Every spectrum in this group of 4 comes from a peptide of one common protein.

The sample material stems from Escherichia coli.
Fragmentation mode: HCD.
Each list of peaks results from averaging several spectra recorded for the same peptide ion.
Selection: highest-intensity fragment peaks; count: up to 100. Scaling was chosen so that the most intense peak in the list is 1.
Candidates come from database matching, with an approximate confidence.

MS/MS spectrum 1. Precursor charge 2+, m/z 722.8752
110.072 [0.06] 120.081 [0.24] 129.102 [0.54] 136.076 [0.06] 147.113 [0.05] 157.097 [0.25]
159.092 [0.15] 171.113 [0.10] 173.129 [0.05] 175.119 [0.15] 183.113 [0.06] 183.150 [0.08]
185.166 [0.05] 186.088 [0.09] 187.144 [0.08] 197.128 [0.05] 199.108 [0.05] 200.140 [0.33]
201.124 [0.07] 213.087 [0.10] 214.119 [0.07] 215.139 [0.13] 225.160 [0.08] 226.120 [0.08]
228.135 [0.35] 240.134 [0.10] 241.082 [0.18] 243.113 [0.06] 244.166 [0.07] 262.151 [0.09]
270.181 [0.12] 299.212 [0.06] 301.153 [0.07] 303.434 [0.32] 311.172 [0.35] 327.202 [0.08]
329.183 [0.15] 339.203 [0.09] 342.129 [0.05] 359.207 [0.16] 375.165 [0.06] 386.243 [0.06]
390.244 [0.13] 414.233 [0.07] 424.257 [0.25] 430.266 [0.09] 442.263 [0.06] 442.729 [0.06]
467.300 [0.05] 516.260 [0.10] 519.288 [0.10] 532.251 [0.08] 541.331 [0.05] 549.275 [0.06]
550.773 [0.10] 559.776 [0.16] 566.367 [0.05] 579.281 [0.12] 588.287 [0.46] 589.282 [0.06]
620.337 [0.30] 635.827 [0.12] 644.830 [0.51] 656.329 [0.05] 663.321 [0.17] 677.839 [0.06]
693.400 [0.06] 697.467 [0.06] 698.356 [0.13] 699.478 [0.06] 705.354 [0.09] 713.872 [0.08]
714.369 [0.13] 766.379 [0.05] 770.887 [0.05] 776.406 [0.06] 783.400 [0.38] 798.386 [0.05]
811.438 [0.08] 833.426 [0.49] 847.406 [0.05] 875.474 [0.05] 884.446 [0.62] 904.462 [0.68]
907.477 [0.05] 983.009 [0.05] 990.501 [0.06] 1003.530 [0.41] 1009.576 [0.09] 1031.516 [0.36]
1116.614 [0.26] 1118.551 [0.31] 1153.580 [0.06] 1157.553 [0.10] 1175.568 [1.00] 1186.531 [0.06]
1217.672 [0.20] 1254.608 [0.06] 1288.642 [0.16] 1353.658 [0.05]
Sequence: GVIGSFTYTEKSR
Probability: 0.99
Not ruled out: none
Interpreted peaks: 175.119 -> y1, 262.151 -> y2, 390.244 -> y3, 519.288 -> y4, 620.337 -> y5, 783.400 -> y6, 884.446 -> y7, 442.729 -> y7^2, 1031.516 -> y8, 516.260 -> y8^2, 1118.551 -> y9, 559.776 -> y9^2, 1175.568 -> y10, 588.287 -> y10^2, 1288.642 -> y11, 644.830 -> y11^2, 157.097 -> b2, 270.181 -> b3, 327.202 -> b4, 414.233 -> b5, 766.379 -> y6-NH3, 550.773 -> y9-H2O^2, 1157.553 -> y10-H2O, 579.281 -> y10-H2O^2, 129.102 -> a2, 299.212 -> a4, 386.243 -> a5, 713.872 -> p-H2O^2, 714.369 -> p-NH3^2, 171.113 -> IG internal, 120.081 -> F immonium, 136.076 -> Y immonium

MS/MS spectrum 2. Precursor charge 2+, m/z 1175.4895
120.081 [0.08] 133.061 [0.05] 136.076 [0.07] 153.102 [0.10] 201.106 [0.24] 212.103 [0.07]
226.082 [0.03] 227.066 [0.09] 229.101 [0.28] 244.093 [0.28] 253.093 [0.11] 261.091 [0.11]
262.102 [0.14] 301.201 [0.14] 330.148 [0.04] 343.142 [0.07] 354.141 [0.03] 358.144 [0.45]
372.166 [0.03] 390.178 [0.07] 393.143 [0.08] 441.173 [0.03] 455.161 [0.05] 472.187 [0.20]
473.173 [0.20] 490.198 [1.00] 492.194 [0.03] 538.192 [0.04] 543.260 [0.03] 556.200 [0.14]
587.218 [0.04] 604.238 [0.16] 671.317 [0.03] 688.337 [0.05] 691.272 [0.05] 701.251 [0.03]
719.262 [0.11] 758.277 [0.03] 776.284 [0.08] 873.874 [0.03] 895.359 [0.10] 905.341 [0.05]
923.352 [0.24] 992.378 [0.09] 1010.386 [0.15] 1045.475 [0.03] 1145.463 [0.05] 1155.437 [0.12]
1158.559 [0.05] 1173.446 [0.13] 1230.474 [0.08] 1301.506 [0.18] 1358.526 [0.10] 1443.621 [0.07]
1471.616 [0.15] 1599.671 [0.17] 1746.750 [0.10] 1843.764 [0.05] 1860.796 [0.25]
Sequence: HDTSDYGFSYGAGLQFNPMEN
Probability: 0.99
Not ruled out: none
Interpreted peaks: 133.061 -> y1, 262.102 -> y2, 393.143 -> y3, 490.198 -> y4, 604.238 -> y5, 253.093 -> b2, 354.141 -> b3, 441.173 -> b4, 556.200 -> b5, 719.262 -> b6, 776.284 -> b7, 923.352 -> b8, 1010.386 -> b9, 1173.446 -> b10, 1230.474 -> b11, 1301.506 -> b12, 1358.526 -> b13, 1471.616 -> b14, 1599.671 -> b15, 1746.750 -> b16, 873.874 -> b16^2, 1860.796 -> b17, 244.093 -> y2-H2O, 472.187 -> y4-H2O, 473.173 -> y4-NH3, 538.192 -> b5-H2O, 701.251 -> b6-H2O, 758.277 -> b7-H2O, 905.341 -> b8-H2O, 992.378 -> b9-H2O, 1155.437 -> b10-H2O, 1843.764 -> b17-NH3, 691.272 -> a6, 895.359 -> a8, 1145.463 -> a10, 1443.621 -> a14, 201.106 -> PM-CO internal, 212.103 -> NP internal, 229.101 -> PM internal, 261.091 -> ME internal, 343.142 -> NPM internal, 358.144 -> PME internal, 390.178 -> QFN internal, 120.081 -> F immonium, 136.076 -> Y immonium

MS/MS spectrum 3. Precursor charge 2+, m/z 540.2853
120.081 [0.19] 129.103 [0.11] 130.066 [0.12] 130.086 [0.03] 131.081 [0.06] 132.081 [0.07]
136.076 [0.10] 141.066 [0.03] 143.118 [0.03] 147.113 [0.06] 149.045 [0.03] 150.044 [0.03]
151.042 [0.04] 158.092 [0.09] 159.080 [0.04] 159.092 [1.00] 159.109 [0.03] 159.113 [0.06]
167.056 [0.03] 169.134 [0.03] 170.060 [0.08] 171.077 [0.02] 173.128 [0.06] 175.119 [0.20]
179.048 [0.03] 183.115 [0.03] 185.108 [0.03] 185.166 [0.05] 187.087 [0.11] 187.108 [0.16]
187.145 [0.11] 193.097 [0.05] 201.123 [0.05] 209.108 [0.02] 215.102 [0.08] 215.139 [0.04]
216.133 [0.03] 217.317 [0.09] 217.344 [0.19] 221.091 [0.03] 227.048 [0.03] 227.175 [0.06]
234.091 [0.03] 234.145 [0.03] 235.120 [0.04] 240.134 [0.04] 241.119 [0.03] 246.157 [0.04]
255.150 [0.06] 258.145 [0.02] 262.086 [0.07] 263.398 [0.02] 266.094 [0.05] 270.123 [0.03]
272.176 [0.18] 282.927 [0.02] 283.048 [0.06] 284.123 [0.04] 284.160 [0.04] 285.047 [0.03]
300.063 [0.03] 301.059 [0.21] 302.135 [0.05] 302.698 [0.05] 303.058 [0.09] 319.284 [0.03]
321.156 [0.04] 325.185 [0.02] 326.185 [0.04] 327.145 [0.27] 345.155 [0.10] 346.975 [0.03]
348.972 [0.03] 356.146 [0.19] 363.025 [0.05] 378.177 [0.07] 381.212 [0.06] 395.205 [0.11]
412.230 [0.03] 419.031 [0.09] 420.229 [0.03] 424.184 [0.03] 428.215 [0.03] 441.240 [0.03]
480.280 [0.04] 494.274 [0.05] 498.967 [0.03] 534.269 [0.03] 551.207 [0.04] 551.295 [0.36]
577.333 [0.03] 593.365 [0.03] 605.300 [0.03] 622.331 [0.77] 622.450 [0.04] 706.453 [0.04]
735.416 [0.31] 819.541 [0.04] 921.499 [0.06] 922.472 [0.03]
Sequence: GTWIAGVGYR
Probability: 0.99
Not ruled out: none
Interpreted peaks: 175.119 -> y1, 395.205 -> y3, 494.274 -> y4, 551.295 -> y5, 622.331 -> y6, 735.416 -> y7, 921.499 -> y8, 159.080 -> b2, 345.155 -> b3, 158.092 -> y1-NH3, 321.156 -> y2-NH3, 378.177 -> y3-NH3, 534.269 -> y5-NH3, 605.300 -> y6-NH3, 141.066 -> b2-H2O, 327.145 -> b3-H2O, 131.081 -> a2, 193.097 -> GY-CO internal, 221.091 -> GY internal, 136.076 -> Y immonium, 159.092 -> W immonium

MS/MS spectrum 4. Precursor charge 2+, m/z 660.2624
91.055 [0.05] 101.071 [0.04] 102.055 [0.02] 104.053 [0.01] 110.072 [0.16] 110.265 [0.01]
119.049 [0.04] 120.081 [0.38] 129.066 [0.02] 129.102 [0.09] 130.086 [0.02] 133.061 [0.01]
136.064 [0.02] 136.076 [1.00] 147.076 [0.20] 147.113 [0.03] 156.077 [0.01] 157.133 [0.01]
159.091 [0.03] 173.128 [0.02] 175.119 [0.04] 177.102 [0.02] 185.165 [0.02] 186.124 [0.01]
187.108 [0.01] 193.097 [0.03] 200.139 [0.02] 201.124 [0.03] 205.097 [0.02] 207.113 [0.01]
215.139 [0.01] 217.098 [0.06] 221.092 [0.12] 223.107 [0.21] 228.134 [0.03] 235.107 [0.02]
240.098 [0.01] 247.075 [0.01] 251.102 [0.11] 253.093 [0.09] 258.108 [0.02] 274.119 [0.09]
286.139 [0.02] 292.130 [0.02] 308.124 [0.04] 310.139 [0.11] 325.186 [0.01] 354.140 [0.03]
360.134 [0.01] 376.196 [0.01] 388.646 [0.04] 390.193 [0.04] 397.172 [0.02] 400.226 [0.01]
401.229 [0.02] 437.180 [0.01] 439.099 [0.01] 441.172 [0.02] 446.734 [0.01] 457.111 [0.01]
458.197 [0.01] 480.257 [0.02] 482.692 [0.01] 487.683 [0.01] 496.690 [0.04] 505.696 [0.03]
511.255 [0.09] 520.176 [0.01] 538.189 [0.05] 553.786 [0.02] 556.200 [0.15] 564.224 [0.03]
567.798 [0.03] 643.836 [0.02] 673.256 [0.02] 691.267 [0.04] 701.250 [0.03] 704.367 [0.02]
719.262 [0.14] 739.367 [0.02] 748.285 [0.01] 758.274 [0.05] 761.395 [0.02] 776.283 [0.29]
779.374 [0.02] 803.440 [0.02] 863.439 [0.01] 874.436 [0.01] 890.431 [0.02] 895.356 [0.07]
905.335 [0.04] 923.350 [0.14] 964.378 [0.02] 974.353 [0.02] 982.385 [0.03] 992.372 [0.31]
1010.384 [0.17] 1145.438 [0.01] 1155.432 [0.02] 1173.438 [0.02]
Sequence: HDTSDYGFSYGA
Probability: 0.99
Not ruled out: none
Interpreted peaks: 147.076 -> y2, 310.139 -> y3, 397.172 -> y4, 253.093 -> b2, 354.140 -> b3, 441.172 -> b4, 556.200 -> b5, 719.262 -> b6, 360.134 -> b6^2, 776.283 -> b7, 388.646 -> b7^2, 923.350 -> b8, 1010.384 -> b9, 505.696 -> b9^2, 1173.438 -> b10, 129.066 -> y2-H2O, 292.130 -> y3-H2O, 538.189 -> b5-H2O, 701.250 -> b6-H2O, 758.274 -> b7-H2O, 905.335 -> b8-H2O, 992.372 -> b9-H2O, 496.690 -> b9-H2O^2, 1155.432 -> b10-H2O, 691.267 -> a6, 748.285 -> a7, 895.356 -> a8, 982.385 -> a9, 1145.438 -> a10, 177.102 -> GF-CO internal, 193.097 -> YG-CO internal, 205.097 -> GF internal, 207.113 -> FS-CO internal, 217.098 -> FS-H2O internal, 221.092 -> YG internal, 223.107 -> SY-CO internal, 235.107 -> FS internal, 251.102 -> SY internal, 308.124 -> SYG internal, 110.072 -> H immonium, 120.081 -> F immonium, 136.076 -> Y immonium

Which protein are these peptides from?
Outer membrane protein X (ompX, P0A917).

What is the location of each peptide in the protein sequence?
GVIGSFTYTEKSR (61-73), HDTSDYGFSYGA (123-134), HDTSDYGFSYGAGLQFNPMEN (123-143), GTWIAGVGYR (161-170).

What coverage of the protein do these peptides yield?
Coverage: 44 of 171 residues, 26%.